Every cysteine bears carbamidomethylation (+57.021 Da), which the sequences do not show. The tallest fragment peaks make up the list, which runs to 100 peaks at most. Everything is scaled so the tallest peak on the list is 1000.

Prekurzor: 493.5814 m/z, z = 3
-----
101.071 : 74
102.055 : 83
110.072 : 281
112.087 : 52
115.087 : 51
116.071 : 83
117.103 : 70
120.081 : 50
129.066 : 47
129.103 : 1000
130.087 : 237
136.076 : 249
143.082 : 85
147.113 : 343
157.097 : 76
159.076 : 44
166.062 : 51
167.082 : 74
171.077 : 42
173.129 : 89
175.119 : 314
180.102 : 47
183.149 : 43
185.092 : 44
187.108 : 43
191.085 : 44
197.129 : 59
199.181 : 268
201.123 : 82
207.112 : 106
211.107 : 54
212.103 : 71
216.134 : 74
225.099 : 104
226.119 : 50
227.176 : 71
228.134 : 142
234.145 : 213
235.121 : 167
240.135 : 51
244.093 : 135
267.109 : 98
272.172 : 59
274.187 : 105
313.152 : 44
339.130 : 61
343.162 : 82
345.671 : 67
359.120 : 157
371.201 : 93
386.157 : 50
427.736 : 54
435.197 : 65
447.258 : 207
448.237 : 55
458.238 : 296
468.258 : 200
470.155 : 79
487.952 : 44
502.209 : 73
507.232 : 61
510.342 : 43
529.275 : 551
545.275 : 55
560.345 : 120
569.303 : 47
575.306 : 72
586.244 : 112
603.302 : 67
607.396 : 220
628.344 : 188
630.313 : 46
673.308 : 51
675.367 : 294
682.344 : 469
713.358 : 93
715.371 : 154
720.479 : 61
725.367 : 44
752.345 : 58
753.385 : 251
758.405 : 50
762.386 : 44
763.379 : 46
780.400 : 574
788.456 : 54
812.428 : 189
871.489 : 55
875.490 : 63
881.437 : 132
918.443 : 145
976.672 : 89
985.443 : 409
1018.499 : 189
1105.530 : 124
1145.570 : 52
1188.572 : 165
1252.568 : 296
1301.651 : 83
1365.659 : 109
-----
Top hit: IIM(ox)SHQAPHLCR (prob. 0.99)
Mods: oxidation on M3
Chemical formula: C62H103N21O17S2
Calculated mass: 1477.7282 Da
Mass error: -4.0 ppm
Intensity explained: 22%
Bond coverage: 9 of 11
Protein: Glycerol-3-phosphate dehydrogenase (Tb11.02.5280, Q384S7)
Position in protein: 142-153
Observed mass: 1477.722 Da
Fragment ions:
682.344 → y5
175.119 → y1
1252.568 → y10
110.072 → immonium H
199.181 → a2
753.385 → y6
1018.499 → y8
1188.572 → y10-CH4SO
881.437 → y7
1105.530 → y9
1365.659 → y11
1301.651 → y11-CH4SO
101.071 → immonium Q
227.176 → b2
448.237 → y3
112.087 → immonium R-NH3

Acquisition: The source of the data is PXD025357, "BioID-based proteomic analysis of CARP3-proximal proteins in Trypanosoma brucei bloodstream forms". Taxonomy: Trypanosoma brucei. Proteolytic enzyme: trypsin. Mass spectrometer used: Q Exactive. Note that fragments of known charge are reported as if singly charged.